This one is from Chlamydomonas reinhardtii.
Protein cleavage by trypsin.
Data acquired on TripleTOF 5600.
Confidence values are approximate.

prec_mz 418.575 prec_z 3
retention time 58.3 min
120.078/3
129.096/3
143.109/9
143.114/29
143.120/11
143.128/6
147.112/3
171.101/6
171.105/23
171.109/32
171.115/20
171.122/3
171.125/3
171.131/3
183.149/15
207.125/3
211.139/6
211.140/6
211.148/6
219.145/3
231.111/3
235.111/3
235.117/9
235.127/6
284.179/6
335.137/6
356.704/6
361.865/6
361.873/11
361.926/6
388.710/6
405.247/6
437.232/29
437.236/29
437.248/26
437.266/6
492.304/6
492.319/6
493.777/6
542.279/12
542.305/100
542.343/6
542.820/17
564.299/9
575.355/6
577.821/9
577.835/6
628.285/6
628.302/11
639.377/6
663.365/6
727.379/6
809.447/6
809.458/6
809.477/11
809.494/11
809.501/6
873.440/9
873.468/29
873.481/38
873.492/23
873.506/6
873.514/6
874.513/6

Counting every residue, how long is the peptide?
It has 11 residues.

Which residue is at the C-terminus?
Residue: lysine (K).

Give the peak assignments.
147.11: y1; 492.32: y4; 388.71: y6^2; 873.47: y7; 437.24: y7^2; 493.78: y8^2; 542.31: y9^2; 361.87: y9^3; 577.82: y10^2; 171.12: b2; 575.36: y5-CH4SO; 143.12: a2; 120.08: F immonium

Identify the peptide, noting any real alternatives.
VAPLPHM(+15.99)FVVK
Posterior probability: 0.99
Competing matches: none